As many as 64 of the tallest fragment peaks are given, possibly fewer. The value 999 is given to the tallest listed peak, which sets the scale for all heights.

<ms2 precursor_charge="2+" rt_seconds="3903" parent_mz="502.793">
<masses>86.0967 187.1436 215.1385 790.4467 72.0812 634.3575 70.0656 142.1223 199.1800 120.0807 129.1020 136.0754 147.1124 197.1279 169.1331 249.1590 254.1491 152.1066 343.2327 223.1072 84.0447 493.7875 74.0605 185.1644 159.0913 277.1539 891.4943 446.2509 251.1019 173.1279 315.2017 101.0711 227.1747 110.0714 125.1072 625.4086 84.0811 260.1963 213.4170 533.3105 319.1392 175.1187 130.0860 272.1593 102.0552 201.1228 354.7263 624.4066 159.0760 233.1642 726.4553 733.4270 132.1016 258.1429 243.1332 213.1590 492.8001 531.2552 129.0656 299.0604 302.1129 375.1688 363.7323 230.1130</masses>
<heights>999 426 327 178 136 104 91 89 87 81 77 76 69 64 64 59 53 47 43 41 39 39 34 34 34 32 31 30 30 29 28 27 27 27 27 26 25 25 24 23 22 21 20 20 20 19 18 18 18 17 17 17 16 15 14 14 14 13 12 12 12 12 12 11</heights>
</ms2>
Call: LTGVTC[Carbamidomethyl]ILK
Confidence: 99%
Modifications: carbamidomethylation on C6
Molecular formula: C44H81N11O13S
Backbone bonds with an ion: 7 of 8
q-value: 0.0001
Species: Cryptococcus neoformans
Neutral mass: 1003.571 Da
Residues the ladder does not order: C6-I7
Labelled peaks:
imm V 72.0812
imm T 74.0605
imm K-17 84.0811
imm L/I 86.0967
y1-18 129.1020
y1-17 130.0860
y1 147.1124
int(TG) 159.0760
int(VT-28) 173.1279
a2 187.1436
b2-18 197.1279
int(IL-28) 199.1800
int(VT) 201.1228
b2 215.1385
int(IL) 227.1747
b3-18 254.1491
int(TGV) 258.1429
y2 260.1963
b3 272.1593
int(TC[Carbamidomethyl]I) 375.1688
y8^2 446.2509
precursor-18^2 493.7875
y4 533.3105
y5 634.3575
y6 733.4270
y7 790.4467
y8 891.4943

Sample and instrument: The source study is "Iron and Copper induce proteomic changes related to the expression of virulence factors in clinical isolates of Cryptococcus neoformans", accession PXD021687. Derived from Cryptococcus neoformans VNI. Digestion enzyme: trypsin. Instrument used: Q Exactive HF.